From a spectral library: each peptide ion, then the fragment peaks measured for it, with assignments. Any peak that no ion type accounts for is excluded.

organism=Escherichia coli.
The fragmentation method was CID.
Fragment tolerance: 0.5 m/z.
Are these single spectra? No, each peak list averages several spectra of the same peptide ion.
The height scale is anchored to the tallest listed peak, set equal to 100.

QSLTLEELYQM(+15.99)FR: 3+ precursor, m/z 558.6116
  322.20	16 <y2>
  380.70	27 <y5^2+>
  437.30	21 <y6^2+>
  448.80	11 <b8-H2O^2+>
  457.80	21 <b8^2+>
  469.20	43 <y3>
  470.30	8 <y3 isotope>
  597.20	100 <y4>
  598.30	26 <y4 isotope>
  622.90	14 <y9^2+>
  672.30	7 <b6>
  673.50	14 <y10^2+>
  677.10	31 <b11^2+>
  760.30	93 <y5>
  761.30	28 <y5 isotope>
  801.30	64 <b7>
  802.40	23 <b7 isotope>
  914.40	47 <b8>
  915.60	17 <b8 isotope>
Confidence in the match: 99%

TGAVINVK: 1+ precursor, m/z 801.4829
  301.20	9 <a4>
  329.10	16 <b4>
  343.20	23 <y3-NH3>
  360.30	50 <y3>
  361.30	8 <y3 isotope>
  424.30	12 <b5-H2O>
  442.20	18 <b5>
  473.40	49 <y4>
  474.40	10 <y4 isotope>
  538.30	36 <b6-H2O>
  556.30	24 <b6>
  557.40	5 <b6 isotope>
  572.40	16 <y5>
  627.30	12 <a7>
  637.30	44 <b7-H2O>
  643.50	11 <y6>
  655.30	100 <b7>
  656.30	16 <b7 isotope>
  700.50	9 <y7>
  783.50	55 <p-H2O>
Confidence in the match: 99%

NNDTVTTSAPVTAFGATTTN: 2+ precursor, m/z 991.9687
  436.00	4 <y4>
  445.10	4 <b4>
  525.90	8 <b5-H2O>
  544.20	14 <b5>
  564.20	6 <y6>
  711.30	13 <y7>
  746.10	15 <b7>
  782.30	4 <y8>
  815.20	7 <b8-H2O>
  833.00	12 <b8>
  883.40	12 <y9>
  886.00	16 <b9-H2O>
  904.20	58 <b9>
  905.30	21 <b9 isotope>
  1061.40	6 <y11-H2O>
  1062.60	2 <y11-H2O isotope>
  1079.30	100 <y11>
  1080.30	27 <y11 isotope>
  1083.30	4 <b11-NH3>
  1100.30	14 <b11>
  1150.50	22 <y12>
  1151.40	8 <y12 isotope>
  1184.40	3 <b12-NH3>
  1201.30	4 <b12>
  1237.30	21 <y13>
  1238.50	7 <y13 isotope>
  1272.30	12 <b13>
  1419.50	10 <b14>
  1420.40	5 <b14 isotope>
  1439.60	61 <y15>
  1440.40	20 <y15 isotope>
  1538.70	3 <y16>
  1547.70	5 <b16>
Confidence in the match: 99%